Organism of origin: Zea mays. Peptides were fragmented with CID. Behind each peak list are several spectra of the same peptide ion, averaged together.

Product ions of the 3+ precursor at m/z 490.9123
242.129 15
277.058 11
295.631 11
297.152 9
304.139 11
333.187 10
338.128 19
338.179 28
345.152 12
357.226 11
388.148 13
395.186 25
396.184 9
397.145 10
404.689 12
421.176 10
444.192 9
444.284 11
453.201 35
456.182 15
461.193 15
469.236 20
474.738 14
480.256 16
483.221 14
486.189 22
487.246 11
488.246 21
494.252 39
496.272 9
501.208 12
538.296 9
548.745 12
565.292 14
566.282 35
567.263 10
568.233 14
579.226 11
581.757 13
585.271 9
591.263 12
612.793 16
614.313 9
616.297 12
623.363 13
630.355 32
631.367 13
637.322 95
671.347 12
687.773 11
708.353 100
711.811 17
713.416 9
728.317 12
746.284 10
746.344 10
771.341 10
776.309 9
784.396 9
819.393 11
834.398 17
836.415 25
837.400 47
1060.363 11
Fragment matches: 338.179 y2; 453.201 y3; 566.282 y4; 637.322 y5; 708.353 y6; 837.400 y7; 487.246 b5; 834.398 b8; 819.393 y7-H2O; 469.236 b5-H2O; 616.297 b6-H2O
Candidates, best first:
1) TALSNFEAALDYR 99%
Modifications: none
Formula: C65H99N17O22
Matched intensity: 36%
Order taken from the database: T1-N5, Y12-R13